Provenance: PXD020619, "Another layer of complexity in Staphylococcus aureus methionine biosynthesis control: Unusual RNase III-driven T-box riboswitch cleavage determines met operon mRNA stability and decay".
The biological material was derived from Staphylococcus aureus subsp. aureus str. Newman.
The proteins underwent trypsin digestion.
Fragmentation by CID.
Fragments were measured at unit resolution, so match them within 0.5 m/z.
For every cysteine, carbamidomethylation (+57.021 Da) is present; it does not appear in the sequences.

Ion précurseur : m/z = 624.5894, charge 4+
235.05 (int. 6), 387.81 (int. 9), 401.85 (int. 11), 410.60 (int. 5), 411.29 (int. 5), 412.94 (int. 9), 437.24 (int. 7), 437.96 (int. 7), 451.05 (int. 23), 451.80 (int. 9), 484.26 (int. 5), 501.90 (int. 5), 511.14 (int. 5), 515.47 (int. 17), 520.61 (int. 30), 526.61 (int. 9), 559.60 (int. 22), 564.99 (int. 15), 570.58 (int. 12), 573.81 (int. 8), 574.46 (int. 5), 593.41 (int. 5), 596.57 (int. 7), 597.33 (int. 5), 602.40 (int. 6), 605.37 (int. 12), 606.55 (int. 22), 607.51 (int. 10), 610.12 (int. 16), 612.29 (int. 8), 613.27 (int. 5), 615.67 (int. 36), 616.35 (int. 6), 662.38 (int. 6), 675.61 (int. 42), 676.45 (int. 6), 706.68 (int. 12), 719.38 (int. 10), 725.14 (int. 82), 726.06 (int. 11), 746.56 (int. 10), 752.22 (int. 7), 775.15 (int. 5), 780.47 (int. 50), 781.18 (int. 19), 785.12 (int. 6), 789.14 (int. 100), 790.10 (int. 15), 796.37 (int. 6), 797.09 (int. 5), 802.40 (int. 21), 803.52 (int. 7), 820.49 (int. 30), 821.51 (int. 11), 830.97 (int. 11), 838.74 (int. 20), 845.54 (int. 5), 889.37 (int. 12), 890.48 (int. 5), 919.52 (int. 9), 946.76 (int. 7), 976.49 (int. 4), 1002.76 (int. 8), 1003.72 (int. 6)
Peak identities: y8²⁺ 501.90 | y9²⁺ 570.58 | y11²⁺ 675.61 | y12²⁺ 725.14 | y13²⁺ 789.14 | y13³⁺ 526.61 | y14²⁺ 838.74 | y14³⁺ 559.60 | b5 605.37 | b6 662.38 | b7 719.38 | b8 820.49 | b9 919.52 | b11²⁺ 573.81 | b8-H2O 802.40 | b11-H2O²⁺ 564.99 | y7 or y15²⁺ 889.37 | y18²⁺ or y8 1002.76 | b8-H2O isotope 803.52 | b8 isotope 821.51
Best candidate: RGDYLGGTVQVIPHITNEIKER
Assignment confidence: 99%
Modified residues: none | Chemical formula: C109H179N33O34 | Precursor mass error: -0.3 ppm | Matched intensity: 49%